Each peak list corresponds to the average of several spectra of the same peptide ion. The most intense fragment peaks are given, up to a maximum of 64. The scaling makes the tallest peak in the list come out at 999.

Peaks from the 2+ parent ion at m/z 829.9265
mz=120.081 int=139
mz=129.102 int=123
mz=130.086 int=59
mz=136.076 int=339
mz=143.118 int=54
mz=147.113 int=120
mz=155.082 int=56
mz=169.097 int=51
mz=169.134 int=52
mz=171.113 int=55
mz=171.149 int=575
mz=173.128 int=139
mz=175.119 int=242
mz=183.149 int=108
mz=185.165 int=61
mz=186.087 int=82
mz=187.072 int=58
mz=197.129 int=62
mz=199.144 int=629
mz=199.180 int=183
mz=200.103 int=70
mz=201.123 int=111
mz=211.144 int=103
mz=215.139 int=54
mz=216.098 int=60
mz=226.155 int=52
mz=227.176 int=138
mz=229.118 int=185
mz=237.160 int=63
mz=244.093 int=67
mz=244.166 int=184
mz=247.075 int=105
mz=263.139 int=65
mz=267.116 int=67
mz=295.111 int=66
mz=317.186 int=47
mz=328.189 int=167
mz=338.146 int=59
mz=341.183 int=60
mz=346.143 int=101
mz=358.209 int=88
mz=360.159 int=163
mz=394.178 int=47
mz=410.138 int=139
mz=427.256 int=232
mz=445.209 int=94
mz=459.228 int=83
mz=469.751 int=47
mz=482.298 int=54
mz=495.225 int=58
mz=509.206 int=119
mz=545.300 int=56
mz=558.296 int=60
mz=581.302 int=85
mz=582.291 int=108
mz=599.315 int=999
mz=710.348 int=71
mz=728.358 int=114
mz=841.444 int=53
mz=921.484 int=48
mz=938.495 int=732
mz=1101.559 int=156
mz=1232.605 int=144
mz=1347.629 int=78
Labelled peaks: 147.11 [y1 +K], 244.17 [y2 +P], 358.21 [y3 +N], 599.32 [y6 +PGS], 728.36 [y7 +E], 841.44 [y8 +L], 938.50 [y9 +P], 469.75 [y9++], 1101.56 [y10 +Y], 1232.61 [y11 +M], 1347.63 [y12 +D], 199.14 [b2 +VV], 427.26 [b4 +ID], 558.30 [b5 +M], 129.10 [y1-H2O], 130.09 [y1-NH3], 226.16 [y2-H2O], 341.18 [y3-NH3], 581.30 [y6-H2O], 582.29 [y6-NH3], 710.35 [y7-H2O], 171.15 [a2], 155.08 [int(PG)], 183.15 [int(PL-CO)], 201.12 [int(ID-CO)], 211.14 [int(PL)], 229.12 [int(ID)], 247.08 [int(DM)], 267.12 [int(MY-CO)], 295.11 [int(MY)], 328.19 [int(VID)], 360.16 [int(IDM)], 410.14 [int(DMY)], 459.23 [int(VIDM)], 136.08 [Imm-Y]
Hits:
1. VVIDMYPLEPGSNPK	99%
Modified residues: none | Chemical formula: C75H119N17O23S | Explained intensity: 73% | Source protein: Elongation factor G (fusA, P0A6M8) | Taxon: Escherichia coli

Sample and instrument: The sample analysed here came from Escherichia coli. Method used for fragmentation: HCD.